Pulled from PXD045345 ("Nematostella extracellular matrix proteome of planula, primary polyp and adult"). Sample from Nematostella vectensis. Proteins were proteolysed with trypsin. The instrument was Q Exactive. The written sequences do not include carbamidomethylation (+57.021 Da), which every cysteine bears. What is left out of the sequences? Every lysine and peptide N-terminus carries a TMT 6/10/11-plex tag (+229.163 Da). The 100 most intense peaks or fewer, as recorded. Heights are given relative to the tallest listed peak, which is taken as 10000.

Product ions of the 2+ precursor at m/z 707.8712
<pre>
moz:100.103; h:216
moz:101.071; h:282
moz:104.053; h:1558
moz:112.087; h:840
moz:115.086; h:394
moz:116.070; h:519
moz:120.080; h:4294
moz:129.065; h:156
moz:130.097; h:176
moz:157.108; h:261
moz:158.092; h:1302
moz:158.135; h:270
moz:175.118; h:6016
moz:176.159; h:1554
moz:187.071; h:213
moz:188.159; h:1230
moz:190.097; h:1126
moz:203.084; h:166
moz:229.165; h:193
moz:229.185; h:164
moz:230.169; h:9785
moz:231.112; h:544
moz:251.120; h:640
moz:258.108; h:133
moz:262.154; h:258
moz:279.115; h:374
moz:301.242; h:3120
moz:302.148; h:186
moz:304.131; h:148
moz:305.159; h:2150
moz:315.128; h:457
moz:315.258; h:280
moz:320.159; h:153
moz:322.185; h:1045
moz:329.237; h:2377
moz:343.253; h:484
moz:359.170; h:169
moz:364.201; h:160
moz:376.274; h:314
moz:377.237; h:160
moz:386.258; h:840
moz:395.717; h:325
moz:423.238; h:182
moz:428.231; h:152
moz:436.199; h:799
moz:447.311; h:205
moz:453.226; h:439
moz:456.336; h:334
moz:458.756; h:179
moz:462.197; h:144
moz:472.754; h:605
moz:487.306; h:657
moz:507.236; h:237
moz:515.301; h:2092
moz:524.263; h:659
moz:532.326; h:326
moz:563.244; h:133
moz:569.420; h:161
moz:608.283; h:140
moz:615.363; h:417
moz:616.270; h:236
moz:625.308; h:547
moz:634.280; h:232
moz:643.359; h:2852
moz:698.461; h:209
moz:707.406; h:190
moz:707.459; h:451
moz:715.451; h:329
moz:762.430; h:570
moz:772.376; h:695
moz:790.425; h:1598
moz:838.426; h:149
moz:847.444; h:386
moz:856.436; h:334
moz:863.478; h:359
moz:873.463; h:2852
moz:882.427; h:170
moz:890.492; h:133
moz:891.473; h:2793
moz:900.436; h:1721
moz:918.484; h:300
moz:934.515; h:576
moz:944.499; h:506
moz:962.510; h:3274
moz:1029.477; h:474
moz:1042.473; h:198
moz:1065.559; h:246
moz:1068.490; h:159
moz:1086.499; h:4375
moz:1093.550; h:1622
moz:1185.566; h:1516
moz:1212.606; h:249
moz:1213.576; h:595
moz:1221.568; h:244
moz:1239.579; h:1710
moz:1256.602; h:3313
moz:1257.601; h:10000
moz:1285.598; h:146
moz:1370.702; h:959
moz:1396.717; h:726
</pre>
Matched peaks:
ion	m/z
y1 +R	175.118
y2 +F	322.185
y3 +M	453.226
y4 +A	524.263
y5 +T	625.308
y6 +F	772.376
y7 +Q	900.436
y8 +E	1029.477
y9 +G	1086.499
b1 +V	329.237
b2 +G	386.258
b3 +E	515.301
b4 +Q	643.359
b5 +F	790.425
b6 +T	891.473
b7 +A	962.510
b8 +M	1093.550
y1-H2O	157.108
y1-NH3	158.092
y2-NH3	305.159
y3-NH3	436.199
y4-NH3	507.236
y5-NH3	608.283
y7-H2O	882.427
y9-H2O	1068.490
b6-H2O	873.463
b7-H2O	944.499
a1	301.242
a3	487.306
a4	615.363
a5	762.430
a6	863.478
a7	934.515
a8	1065.559
internal-GE	187.071
internal-AM	203.084
internal-MF-CO	251.120
internal-EQ	258.108
internal-MF	279.115
internal-FTA-H2O	302.148
internal-TAM	304.131
internal-GEQ	315.128
internal-FTA	320.159
internal-GEQF	462.197
imm Q	101.071
imm M	104.053
imm R-NH3	112.087
imm F	120.080
tag ion	230.169
Leading candidate: VGEQFTAMFR
Posterior probability: 99%
Competing matches: none in contention
Modified residues: only the fixed ones; Molecular formula: C61[13C]4H100N15[15N]O17S; Calculated mass: 1413.7278 Da; Bond coverage: 9 of 9; Source protein: Tubulin beta chain (NEMVEDRAFT_v1g196813, A7RGG3); Protein positions: 383-392; Species: Nematostella vectensis; Neutral mass: 1413.728 Da; Stretches of unproven order: none